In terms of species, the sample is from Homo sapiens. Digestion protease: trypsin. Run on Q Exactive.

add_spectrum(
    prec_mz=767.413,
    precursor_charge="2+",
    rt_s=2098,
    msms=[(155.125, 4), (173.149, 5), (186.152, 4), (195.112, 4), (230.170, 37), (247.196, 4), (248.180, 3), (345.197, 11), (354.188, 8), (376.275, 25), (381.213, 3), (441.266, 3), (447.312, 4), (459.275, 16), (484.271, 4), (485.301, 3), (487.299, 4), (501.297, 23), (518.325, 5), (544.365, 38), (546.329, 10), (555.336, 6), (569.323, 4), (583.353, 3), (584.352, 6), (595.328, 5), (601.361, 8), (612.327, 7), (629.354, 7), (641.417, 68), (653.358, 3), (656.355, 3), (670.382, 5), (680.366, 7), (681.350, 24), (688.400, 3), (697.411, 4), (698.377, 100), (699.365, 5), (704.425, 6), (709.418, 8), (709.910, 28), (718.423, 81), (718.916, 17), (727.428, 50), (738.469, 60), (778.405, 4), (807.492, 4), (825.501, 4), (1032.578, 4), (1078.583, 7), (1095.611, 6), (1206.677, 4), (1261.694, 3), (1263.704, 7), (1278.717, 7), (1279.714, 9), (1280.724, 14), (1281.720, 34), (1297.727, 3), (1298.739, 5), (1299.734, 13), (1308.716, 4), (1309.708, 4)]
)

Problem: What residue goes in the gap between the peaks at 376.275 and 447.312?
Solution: The peaks are 71.037 apart, matching alanine (A) with residue mass 71.037.

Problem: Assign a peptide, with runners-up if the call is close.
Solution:
1. (+229.16)-DRQS(+79.97)PPPAK(+229.16)	almost certain, 99%

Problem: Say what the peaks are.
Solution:
195.112,internal PP
230.170,tag ion
345.197,b1
376.275,y1
447.312,y2
484.271,b2-NH3
501.297,b2
544.365,y3
546.329,y8-H3PO4(2+)
601.361,a3
612.327,b3-NH3
629.354,b3
641.417,y4
698.377,b4-H3PO4
718.423,prec-H3PO4(2+)
738.469,y5
807.492,y6-H3PO4

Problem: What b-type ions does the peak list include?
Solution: b1, b2 and b3.

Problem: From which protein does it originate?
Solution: Zinc finger CCCH domain-containing protein 18 (ZC3H18, Q86VM9), residues 839 to 847.

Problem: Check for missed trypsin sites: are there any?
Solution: 1 (after R2).